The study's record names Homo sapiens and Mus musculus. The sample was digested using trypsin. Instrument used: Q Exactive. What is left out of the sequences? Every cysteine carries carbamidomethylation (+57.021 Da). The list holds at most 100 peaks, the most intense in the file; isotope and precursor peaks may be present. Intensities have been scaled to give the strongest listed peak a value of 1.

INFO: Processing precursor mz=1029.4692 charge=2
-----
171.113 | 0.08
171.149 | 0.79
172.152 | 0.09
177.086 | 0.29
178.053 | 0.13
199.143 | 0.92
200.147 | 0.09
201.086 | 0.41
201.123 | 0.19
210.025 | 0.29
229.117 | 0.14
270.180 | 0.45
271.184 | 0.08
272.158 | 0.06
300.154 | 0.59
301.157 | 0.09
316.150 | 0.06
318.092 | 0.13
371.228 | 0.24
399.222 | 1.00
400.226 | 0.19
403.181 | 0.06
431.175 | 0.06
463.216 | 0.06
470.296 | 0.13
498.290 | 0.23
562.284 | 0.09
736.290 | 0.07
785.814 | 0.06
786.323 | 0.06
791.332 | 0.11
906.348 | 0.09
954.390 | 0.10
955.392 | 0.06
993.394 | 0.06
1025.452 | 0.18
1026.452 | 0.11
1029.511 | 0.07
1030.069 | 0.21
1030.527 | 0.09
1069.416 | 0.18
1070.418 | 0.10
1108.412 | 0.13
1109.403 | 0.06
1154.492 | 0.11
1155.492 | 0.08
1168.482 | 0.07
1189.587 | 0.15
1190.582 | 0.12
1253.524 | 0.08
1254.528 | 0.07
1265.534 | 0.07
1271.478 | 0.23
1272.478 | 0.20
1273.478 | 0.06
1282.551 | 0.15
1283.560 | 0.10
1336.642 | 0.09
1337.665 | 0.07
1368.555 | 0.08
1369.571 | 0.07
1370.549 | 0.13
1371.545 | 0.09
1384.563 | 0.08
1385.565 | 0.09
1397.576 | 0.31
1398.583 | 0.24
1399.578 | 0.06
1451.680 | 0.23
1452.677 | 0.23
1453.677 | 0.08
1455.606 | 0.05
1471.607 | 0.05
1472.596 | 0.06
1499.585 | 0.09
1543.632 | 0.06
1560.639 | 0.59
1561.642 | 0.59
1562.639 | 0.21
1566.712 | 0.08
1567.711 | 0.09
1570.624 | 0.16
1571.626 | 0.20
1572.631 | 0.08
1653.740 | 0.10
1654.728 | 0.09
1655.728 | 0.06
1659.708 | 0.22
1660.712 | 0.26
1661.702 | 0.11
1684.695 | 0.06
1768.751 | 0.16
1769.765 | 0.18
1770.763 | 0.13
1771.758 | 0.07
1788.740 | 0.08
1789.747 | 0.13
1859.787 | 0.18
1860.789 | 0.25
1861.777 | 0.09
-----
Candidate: VVAEVYDQERFDN[Deamidated]SDLSA (prob. 99%)
Modified residues: deamidation on N13
Theoretical neutral mass: 2056.9225 Da
Precursor error: +0.6 ppm
Bond coverage: 15 of 17
Measured neutral mass: 2056.924 Da
Order taken from the database: S17-A18
Interpreted peaks: 399.222 b4, 199.143 b2, 171.149 a2, 1560.639 y13, 300.154 internal-VAE, 1561.642 y13 isotope, 270.180 b3, 201.086 internal-AE, 1397.576 y12, 177.086 y2, 1660.712 y14 isotope, 1860.789 y16 isotope, 1398.583 y12 isotope, 371.228 a4, 498.290 b5, 1452.677 b12 isotope, 1451.680 b12, 1659.708 y14, 1562.639 y13 2nd isotope, 400.226 b4 isotope, 201.123 internal-LS, 1025.452 y9, 1769.765 b15 isotope, 1859.787 y16, 1768.751 b15, 1282.551 y11, 1189.587 b10, 229.117 internal-EV, 1770.763 b15 2nd isotope, 318.092 internal-DN[Deamidated]S, 1789.747 y15 isotope, 470.296 a5, 1190.582 b10 isotope, 1026.452 y9 isotope, 1661.702 y14 2nd isotope, 1154.492 y10, 1283.560 y11 isotope, 1653.740 b14, 1861.777 y16 2nd isotope, 1567.711 b13 isotope, 1336.642 b11, 301.157 internal-VAE isotope, 172.152 a2 isotope, 200.147 b2 isotope, 1788.740 y15, 1566.712 b13, 271.184 b3 isotope, 1155.492 y10 isotope, 1453.677 b12 2nd isotope, 171.113 internal-VA, 1771.758 b15 3rd isotope, 1265.534 y11-NH3, 272.158 y3-H2O, 463.216 internal-AEVY, 1399.578 y12 2nd isotope, 316.150 internal-SDL, 431.175 internal-N[Deamidated]SDL, 403.181 internal-SDLS